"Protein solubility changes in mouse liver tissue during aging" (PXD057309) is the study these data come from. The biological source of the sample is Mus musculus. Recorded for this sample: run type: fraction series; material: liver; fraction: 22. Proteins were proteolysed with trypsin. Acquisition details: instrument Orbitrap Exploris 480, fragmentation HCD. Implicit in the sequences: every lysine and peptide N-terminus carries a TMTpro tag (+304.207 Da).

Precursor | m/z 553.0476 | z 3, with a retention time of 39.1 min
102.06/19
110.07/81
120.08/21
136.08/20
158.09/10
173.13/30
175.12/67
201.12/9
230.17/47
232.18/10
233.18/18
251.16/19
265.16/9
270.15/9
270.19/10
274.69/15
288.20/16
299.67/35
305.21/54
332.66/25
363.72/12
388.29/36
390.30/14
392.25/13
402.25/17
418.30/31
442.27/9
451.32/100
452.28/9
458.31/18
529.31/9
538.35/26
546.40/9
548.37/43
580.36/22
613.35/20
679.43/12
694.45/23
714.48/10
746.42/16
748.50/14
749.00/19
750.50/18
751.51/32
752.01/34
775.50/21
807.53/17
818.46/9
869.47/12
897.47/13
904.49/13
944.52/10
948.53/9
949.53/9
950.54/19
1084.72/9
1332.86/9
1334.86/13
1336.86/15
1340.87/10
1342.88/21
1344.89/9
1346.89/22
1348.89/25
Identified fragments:
451.32  y1
305.21  intact tag
418.30  b1
538.35  y2
694.45  y4
807.53  y5
390.30  a1
Likeliest peptide: IKLGVSK
Confidence in the match: 0.95
Lower-ranked matches: LGKIVSK (0.05)
The fragments do not clearly separate these candidates.
Mods: only the fixed ones | Formula: C58[13C]21H140N12[15N]6O18 | Monoisotopic mass: 1656.1120 Da | Cleavages seen: 5 of 6 | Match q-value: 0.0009 | Organism: Mus musculus | Precursor neutral mass: 1656.121 Da